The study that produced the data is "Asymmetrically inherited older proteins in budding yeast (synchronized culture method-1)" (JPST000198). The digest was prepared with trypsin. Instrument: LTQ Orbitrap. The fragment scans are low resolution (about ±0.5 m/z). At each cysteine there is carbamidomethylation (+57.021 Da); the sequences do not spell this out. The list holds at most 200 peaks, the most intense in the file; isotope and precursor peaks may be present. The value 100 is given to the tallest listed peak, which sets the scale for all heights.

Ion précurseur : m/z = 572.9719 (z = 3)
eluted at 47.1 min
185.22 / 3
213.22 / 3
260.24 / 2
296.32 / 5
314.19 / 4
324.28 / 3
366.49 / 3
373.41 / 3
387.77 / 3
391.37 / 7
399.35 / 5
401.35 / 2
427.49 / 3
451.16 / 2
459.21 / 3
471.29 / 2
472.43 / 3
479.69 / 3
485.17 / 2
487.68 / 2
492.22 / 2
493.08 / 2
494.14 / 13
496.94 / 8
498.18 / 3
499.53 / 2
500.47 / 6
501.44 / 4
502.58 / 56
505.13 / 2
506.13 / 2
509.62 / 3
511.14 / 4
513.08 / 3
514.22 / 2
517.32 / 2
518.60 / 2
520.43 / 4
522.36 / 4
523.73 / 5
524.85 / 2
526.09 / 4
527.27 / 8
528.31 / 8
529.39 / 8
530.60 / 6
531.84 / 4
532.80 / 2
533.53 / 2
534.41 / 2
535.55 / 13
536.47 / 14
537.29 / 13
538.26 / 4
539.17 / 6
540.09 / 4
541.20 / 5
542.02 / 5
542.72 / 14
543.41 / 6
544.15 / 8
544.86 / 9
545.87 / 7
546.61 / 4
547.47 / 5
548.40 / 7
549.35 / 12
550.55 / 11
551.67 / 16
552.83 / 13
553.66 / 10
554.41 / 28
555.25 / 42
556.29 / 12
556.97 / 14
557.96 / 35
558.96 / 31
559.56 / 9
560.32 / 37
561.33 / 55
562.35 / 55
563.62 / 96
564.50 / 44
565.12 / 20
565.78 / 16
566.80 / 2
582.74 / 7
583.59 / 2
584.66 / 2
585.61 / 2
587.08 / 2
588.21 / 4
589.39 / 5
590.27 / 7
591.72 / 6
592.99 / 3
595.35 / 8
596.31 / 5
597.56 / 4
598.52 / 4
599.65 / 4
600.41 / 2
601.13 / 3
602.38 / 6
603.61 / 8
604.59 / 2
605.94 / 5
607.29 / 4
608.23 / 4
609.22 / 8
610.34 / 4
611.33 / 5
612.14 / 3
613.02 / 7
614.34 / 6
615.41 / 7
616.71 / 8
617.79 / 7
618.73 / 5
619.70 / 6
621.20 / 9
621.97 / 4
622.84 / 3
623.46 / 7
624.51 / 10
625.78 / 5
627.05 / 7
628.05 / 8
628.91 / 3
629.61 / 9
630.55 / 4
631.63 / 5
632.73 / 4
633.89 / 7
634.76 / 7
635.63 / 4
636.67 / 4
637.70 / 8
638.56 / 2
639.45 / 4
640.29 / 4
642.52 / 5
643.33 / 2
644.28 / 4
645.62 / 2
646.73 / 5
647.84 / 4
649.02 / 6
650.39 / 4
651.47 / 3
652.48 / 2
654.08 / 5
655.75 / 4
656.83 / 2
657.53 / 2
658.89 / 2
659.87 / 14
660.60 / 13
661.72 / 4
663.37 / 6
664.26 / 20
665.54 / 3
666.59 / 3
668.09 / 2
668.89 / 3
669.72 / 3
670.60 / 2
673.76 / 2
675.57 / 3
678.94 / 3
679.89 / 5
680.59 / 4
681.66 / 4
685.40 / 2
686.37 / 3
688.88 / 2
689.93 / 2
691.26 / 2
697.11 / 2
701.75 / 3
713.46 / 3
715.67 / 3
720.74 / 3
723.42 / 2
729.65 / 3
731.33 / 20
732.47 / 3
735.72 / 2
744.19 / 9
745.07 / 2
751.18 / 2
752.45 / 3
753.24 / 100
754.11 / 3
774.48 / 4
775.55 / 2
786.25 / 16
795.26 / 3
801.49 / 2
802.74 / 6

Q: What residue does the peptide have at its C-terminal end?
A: Residue: lysine (K).

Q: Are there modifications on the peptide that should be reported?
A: The answer is no.

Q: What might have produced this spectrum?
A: LVWHQHGKPQDMLK
Confidence: 98%
Lower-ranked matches: none

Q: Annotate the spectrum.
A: 494.14 -> b(8)^2+; 502.58 -> y(12)^3+; 527.27 -> y(9)^2+; 535.55 -> y(13)^3+; 542.72 -> b(9)^2+; 659.87 -> y(11)^2+; 664.26 -> b(5); 731.33 -> y(6); 732.47 -> y(6) 13C; 753.24 -> y(12)^2+; 786.25 -> b(13)^2+

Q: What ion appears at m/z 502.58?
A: m/z 502.58 represents y(12)^3+, namely the last 12 residues (WHQHGKPQDMLK), charge 3+.

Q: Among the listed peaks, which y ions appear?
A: y6, y9, y11, y12 and y13.